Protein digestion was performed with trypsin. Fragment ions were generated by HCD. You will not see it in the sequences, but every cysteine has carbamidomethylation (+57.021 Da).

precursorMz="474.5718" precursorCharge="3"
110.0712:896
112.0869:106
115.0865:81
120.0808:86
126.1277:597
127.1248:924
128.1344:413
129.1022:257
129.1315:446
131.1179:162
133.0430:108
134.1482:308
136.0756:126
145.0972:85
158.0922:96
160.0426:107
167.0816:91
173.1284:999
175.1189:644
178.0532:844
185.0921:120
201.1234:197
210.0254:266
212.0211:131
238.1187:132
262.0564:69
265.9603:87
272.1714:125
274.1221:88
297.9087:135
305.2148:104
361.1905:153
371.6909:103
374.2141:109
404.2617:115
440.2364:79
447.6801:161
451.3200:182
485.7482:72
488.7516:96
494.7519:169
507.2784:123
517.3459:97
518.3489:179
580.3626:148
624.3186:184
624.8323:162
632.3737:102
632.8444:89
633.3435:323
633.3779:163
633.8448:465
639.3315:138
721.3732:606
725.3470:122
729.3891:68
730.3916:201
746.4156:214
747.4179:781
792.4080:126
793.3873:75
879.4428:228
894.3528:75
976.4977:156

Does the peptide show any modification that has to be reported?
No, none to report.

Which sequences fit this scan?
LCTAPSAPSQHPR - firm

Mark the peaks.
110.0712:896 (immonium H)
112.0869:106 (immonium R-17)
115.0865:81 (?)
120.0808:86 (?)
126.1277:597 (?)
127.1248:924 (?)
128.1344:413 (?)
129.1022:257 (?)
129.1315:446 (?)
131.1179:162 (?)
133.0430:108 (immonium C(cam))
134.1482:308 (?)
136.0756:126 (?)
145.0972:85 (?)
158.0922:96 (y1-17)
160.0426:107 (?)
167.0816:91 (?)
173.1284:999 (?)
175.1189:644 (y1)
178.0532:844 (?)
185.0921:120 (?)
201.1234:197 (?)
210.0254:266 (?)
212.0211:131 (?)
238.1187:132 (?)
262.0564:69 (?)
265.9603:87 (?)
272.1714:125 (y2)
274.1221:88 (b2)
297.9087:135 (?)
305.2148:104 (?)
361.1905:153 (y6^2+)
371.6909:103 (?)
374.2141:109 (?)
404.2617:115 (?)
440.2364:79 (?)
447.6801:161 (?)
451.3200:182 (?)
485.7482:72 (?)
488.7516:96 (y9^2+)
494.7519:169 (?)
507.2784:123 (?)
517.3459:97 (?)
518.3489:179 (?)
580.3626:148 (?)
624.3186:184 (y5)
624.8323:162 (?)
632.3737:102 (?)
632.8444:89 (?)
633.3435:323 (?)
633.3779:163 (?)
633.8448:465 (?)
639.3315:138 (?)
721.3732:606 (y6)
725.3470:122 (?)
729.3891:68 (?)
730.3916:201 (?)
746.4156:214 (?)
747.4179:781 (?)
792.4080:126 (y7)
793.3873:75 (?)
879.4428:228 (y8)
894.3528:75 (?)
976.4977:156 (y9)
Likely interfering peptide: SLNDITKR, charge 2, m/z 473.77; its peaks: 201.1234 = b2, 404.2617 = y3, 517.3459 = y4, 632.3737 = y5, 746.4156 = y6